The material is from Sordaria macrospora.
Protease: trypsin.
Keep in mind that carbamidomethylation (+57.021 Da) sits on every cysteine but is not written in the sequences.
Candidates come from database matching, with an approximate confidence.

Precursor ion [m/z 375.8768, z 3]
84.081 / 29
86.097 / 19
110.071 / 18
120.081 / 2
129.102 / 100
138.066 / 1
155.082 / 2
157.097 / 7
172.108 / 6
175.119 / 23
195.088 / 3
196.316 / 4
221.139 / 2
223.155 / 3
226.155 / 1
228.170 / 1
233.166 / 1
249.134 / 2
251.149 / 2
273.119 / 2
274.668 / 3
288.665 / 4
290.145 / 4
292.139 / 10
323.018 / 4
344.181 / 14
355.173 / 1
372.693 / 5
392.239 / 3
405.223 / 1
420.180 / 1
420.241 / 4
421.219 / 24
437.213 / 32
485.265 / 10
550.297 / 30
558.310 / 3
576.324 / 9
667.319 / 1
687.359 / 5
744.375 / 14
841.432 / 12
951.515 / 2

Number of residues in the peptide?
Peptide length = 10 residues.

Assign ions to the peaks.
175.119	y1
290.145	y2
437.213	y3
550.297	y4
687.359	y5
344.181	y5++
744.375	y6
372.693	y6++
841.432	y7
421.219	y7++
485.265	y8++
157.097	b2
576.324	b6
288.665	b6++
273.119	y2-NH3
558.310	b6-H2O
129.102	a2
155.082	PG internal
195.088	GH internal
223.155	HI-CO internal
226.155	KP internal
228.170	VK internal
251.149	HI internal
292.139	PGH internal
405.223	PGHI internal
667.319	PGHIFD internal
84.081	imm(K-NH3)
86.097	imm(L/I)
110.071	imm(H)
120.081	imm(F)

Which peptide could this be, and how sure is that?
GVKPGHIFDR
Probability correct: 0.99

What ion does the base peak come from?
m/z 129.102 is identified as a2, representing the first 2 residues (GV), charge 1+, minus CO.